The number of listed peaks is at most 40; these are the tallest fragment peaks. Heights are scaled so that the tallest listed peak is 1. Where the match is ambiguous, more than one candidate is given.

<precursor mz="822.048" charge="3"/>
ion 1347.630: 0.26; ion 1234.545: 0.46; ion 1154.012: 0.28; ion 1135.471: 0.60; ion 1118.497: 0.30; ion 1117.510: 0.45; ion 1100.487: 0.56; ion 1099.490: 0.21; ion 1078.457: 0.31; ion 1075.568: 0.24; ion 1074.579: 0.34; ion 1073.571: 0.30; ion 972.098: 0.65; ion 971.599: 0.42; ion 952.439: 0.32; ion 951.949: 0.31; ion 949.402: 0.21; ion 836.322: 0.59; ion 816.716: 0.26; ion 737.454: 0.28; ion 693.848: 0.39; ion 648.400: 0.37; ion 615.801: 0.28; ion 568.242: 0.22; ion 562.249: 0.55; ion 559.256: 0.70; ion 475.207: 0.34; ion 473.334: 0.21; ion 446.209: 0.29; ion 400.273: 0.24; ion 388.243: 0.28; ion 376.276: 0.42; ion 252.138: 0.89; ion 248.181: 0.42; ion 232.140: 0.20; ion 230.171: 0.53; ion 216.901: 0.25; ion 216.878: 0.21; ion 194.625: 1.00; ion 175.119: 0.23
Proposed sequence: (tmt)-GC(cam)DC(cam)NLEGVLPEIC(cam)DDRGR - 99%
Mods: a TMT 6/10/11-plex tag on the N-terminus, carbamidomethylation on C2, carbamidomethylation on C4 and carbamidomethylation on C14 | Molecular formula: C95[13C]4H163N30[15N]O36S3 | Calculated mass: 2463.1144 Da | Explained intensity: 61% | Bonds covered: 12 of 18 | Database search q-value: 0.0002 | Protein: Laminin subunit alpha 3 (Lama3, A0A1B0GWM3) | Residues: 486-504 | Order not shown by the fragments: G1-D3, C4-N5, P11-E12, I13-D15
Peak identities:
y1 175.119
y3++ 194.625
whole tag 230.171
y2 232.140
y4++ 252.138
y3 388.243
y7++ 446.209
y9++ 559.256
b3 562.249
y10++ 615.801
y12++ 693.848
b5 836.322
b6 949.402
y16++ 951.949
b7 1078.457
y9-H2O 1099.490
y9-NH3 1100.487
y9 1117.510
b8 1135.471
b9 1234.545
b10 1347.630

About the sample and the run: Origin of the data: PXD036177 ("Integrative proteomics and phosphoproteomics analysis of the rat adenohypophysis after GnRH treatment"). The sample material stems from Rattus norvegicus. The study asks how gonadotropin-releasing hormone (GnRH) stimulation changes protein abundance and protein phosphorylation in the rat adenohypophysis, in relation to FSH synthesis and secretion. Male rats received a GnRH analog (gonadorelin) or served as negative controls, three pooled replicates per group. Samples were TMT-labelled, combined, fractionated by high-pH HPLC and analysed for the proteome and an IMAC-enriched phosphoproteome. Recorded for this sample: material: adenohypophysis; multiplexed conditions: negative control and GnRH (gonadorelin) treated. The protein sample was treated with trypsin for digestion. MS2 spectra: HCD, acquired on Q Exactive HF.